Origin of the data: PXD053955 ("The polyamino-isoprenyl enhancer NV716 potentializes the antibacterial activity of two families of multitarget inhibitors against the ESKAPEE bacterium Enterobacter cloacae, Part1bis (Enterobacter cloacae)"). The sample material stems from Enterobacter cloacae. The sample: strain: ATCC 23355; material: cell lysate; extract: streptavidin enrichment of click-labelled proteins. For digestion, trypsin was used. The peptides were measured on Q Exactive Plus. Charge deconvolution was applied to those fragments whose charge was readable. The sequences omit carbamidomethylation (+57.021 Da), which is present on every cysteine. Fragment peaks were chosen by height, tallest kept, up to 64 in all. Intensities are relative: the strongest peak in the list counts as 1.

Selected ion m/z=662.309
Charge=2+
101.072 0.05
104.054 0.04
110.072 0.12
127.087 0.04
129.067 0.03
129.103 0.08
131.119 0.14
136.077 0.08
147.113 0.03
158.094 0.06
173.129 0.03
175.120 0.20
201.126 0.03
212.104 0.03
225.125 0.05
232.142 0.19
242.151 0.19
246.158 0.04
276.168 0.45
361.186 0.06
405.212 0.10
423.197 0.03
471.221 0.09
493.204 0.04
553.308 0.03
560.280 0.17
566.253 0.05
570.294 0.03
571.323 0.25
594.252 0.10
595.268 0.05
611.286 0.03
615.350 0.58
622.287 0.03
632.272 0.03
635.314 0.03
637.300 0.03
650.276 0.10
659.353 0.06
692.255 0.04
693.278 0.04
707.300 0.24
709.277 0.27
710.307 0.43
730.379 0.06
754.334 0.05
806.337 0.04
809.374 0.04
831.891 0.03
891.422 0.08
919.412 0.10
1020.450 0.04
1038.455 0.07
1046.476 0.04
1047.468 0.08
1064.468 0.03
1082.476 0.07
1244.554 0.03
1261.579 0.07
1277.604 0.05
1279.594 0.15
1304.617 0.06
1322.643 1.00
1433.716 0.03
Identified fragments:
101.072 → imm(Q)
158.094 → y1-17
175.120 → y1
225.125 → b2-17
242.151 → b2
276.168 → y2
405.212 → y3
471.221 → b4
570.294 → b5
615.350 → y5
692.255 → b6-17
709.277 → b6
754.334 → y6
806.337 → b7
891.422 → a8
919.412 → b8
1064.468 → y9-18
1082.476 → y9
Putative peptide: LQNDVDPIETR plus an aluminium ion in place of three protons (+23.958 Da), site not determined
Confidence: 0.90
Close rivals: none in contention